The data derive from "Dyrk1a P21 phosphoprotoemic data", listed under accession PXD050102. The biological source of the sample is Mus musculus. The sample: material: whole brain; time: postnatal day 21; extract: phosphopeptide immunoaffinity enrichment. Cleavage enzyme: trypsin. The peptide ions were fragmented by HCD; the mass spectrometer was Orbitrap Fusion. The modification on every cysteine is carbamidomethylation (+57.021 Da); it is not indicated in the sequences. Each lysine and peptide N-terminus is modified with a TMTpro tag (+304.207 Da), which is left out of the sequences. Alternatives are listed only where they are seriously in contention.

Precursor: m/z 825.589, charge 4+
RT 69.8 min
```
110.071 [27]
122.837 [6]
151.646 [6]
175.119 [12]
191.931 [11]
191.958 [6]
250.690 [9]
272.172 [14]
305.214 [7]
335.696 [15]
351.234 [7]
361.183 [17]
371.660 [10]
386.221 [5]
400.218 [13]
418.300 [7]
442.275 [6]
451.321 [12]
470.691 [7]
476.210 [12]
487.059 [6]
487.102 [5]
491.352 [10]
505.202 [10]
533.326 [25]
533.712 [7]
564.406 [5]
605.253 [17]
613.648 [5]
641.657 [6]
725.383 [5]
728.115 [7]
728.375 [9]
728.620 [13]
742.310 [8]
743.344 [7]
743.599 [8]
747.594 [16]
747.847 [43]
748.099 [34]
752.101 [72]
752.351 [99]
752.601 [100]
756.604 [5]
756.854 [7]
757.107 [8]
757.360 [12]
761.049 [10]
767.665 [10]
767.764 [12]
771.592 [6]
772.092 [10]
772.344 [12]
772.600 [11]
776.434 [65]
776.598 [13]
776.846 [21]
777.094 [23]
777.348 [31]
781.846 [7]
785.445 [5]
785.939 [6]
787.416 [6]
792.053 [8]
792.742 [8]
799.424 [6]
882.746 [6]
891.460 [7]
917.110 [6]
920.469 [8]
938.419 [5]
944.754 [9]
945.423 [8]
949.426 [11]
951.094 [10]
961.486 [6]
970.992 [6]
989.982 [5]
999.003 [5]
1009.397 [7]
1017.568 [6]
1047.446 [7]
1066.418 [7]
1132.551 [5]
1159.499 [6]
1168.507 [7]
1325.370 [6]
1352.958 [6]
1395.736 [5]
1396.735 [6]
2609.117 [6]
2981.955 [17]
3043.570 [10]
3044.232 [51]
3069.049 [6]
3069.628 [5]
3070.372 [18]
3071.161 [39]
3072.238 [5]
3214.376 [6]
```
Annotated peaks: y1 +R at 175.119 | y3 +GE at 361.183 | y4 +D at 476.210 | y5 +E at 605.253 | y6 +H at 742.310 | y6++ at 371.660 | b1 +L at 418.300 | b2 +D at 533.326 | b3++ +H at 335.696 | b4 +E at 799.424 | b4++ at 400.218 | y8-H3PO4++ at 470.691 | b13-H3PO4++ at 891.460 | b16-H3PO4++ at 999.003 | immonium H at 110.071 | whole tag at 305.214
Peptide: LDHELS[Phospho]LDRESEAGTGS[Phospho]S[Phospho]EHEDGER - about even; else LDHELSLDRES[Phospho]EAGTGS[Phospho]S[Phospho]EHEDGER - about even
The peaks do not settle the modification site.